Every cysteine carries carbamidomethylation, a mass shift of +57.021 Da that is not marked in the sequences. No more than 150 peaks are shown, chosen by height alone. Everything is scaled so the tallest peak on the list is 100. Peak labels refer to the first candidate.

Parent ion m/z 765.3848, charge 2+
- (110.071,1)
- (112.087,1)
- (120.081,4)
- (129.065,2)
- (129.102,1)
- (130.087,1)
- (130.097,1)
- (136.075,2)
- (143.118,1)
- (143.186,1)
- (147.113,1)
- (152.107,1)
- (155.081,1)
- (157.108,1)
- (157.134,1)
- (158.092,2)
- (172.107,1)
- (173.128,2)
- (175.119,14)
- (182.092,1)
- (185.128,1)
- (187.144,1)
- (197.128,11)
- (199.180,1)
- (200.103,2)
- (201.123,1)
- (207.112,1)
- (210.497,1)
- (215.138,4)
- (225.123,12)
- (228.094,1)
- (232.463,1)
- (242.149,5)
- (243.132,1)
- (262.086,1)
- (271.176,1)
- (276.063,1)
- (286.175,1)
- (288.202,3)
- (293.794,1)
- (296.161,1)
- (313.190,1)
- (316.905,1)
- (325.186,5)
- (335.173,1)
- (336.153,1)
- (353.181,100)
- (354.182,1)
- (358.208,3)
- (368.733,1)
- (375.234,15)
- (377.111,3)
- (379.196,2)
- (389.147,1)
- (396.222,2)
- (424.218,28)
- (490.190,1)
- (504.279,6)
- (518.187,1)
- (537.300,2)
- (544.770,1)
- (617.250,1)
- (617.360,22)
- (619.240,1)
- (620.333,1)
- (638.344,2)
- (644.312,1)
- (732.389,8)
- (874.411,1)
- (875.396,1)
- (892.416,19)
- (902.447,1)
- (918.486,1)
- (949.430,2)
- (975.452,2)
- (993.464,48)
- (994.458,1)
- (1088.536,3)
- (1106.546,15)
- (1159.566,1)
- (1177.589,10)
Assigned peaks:
y1 +R	175.12
y2 +L	288.20
y3 +S	375.23
y4 +E	504.28
y5 +L	617.36
y6 +D	732.39
y7 +C	892.42
y8 +T	993.46
y9 +L	1106.55
y10 +A	1177.59
b2 +(pyro)-QL	225.12
b3 +Q	353.18
b4 +A	424.22
b5 +L	537.30
b6 +T	638.34
y1-H2O	157.11
y1-NH3	158.09
y2-NH3	271.18
y3-NH3	358.21
y7-H2O	874.41
y7-NH3	875.40
y8-H2O	975.45
y9-H2O	1088.54
y9-H2O++	544.77
y10-H2O	1159.57
b2-H2O	207.11
b3-H2O	335.17
b3-NH3	336.15
b6-H2O	620.33
a2	197.13
a3	325.19
a4	396.22
internal AL-CO	157.13
internal QA-CO	172.11
internal SL-CO	173.13
internal AL	185.13
internal LT-CO	187.14
internal QA	200.10
internal SL	201.12
internal LT	215.14
internal LQ	242.15
internal LE	243.13
internal TC	262.09
internal CD	276.06
internal ALT	286.18
internal TCD	377.11
internal CDL	389.15
internal CDLE	518.19
Imm-R-NH3	112.09
b3 isotope	354.18
Candidate peptides:
#1 (pyro)-QLQALTCDLESLR (confidence 99%)
Formula: C64H108N18O23S
Calculated monoisotopic mass: 1528.7555 Da
Error: -0.3 ppm
Intensity explained: 92%
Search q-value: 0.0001
Protein's organism: Felis catus
Stretches of unproven order: Q1-L2

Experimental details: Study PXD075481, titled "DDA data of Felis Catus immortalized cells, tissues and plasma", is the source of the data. In terms of species, the sample is from Felis catus. Resource study building a PeptideAtlas of the domestic cat proteome from immortalized feline cell lines, several tissues and serum using DDA proteomics. Tissues come from a single healthy cat, acquired as technical replicate runs; the aim is identification coverage, not comparison between groups. The sample: material: brain tissue; health: healthy. Peptides were generated by digestion with trypsin. Measured on Q Exactive HF (HCD).